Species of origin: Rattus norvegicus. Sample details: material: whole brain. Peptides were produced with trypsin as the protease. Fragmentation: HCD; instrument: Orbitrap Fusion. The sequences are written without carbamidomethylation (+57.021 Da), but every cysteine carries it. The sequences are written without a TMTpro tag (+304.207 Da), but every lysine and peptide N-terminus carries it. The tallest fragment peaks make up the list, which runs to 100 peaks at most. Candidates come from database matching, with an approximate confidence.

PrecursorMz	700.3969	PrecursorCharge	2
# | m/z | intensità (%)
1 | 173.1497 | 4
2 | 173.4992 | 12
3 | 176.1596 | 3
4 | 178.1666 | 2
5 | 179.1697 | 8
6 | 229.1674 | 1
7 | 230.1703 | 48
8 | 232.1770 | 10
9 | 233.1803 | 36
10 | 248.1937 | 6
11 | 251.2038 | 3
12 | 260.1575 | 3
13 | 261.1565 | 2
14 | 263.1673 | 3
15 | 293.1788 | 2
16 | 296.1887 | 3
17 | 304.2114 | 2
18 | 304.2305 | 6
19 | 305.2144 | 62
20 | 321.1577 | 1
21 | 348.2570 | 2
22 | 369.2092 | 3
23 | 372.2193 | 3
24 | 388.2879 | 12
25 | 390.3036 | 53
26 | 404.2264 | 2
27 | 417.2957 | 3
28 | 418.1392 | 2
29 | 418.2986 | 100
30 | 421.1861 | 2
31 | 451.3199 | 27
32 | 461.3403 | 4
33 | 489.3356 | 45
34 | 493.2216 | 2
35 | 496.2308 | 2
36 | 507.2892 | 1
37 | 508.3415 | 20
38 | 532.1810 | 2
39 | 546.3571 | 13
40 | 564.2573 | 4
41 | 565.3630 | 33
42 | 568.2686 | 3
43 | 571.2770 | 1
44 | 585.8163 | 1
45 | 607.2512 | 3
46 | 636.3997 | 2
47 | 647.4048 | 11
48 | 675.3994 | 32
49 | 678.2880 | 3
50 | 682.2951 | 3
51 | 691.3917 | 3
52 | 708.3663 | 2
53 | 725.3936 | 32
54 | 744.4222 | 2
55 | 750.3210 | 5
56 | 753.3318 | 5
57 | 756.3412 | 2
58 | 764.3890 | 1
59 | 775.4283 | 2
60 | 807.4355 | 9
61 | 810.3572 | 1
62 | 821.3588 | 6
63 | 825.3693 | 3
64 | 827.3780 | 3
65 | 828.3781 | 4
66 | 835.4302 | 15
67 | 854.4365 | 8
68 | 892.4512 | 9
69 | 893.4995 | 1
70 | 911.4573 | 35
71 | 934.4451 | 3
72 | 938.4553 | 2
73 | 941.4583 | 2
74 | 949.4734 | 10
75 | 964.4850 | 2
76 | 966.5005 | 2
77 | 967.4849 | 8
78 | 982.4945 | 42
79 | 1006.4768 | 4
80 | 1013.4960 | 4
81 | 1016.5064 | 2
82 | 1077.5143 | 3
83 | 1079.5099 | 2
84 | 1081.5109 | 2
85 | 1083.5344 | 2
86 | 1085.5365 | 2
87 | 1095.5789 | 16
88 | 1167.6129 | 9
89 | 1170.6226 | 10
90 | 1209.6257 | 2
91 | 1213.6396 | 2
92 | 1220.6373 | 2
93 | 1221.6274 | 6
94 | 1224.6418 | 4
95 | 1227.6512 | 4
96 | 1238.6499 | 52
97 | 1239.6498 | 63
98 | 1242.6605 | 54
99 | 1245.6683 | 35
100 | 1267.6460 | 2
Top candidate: LAGECGGK [very strong, 99%]
Elemental formula: C47[13C]14H104N12[15N]4O18S
Calculated monoisotopic mass: 1398.7786 Da
Matched intensity: 51%
Bond coverage: 7 of 7
Neutral mass: 1398.779 Da
Order taken from the database: none
What each peak is: 305.2144 is cleaved tag, 390.3036 is a1+, 418.1392 is internal AGEC, 418.2986 is b1+, 451.3199 is y1+, 461.3403 is a2+, 489.3356 is b2+, 508.3415 is y2+, 546.3571 is b3+, 565.3630 is y3+, 647.4048 is a4+, 675.3994 is b4+, 691.3917 is parent-H2O++, 708.3663 is y4-NH3+, 725.3936 is y4+, 807.4355 is a5+, 835.4302 is b5+, 854.4365 is y5+, 892.4512 is b6+, 911.4573 is y6+, 949.4734 is b7+, 964.4850 is y7-H2O+, 982.4945 is y7+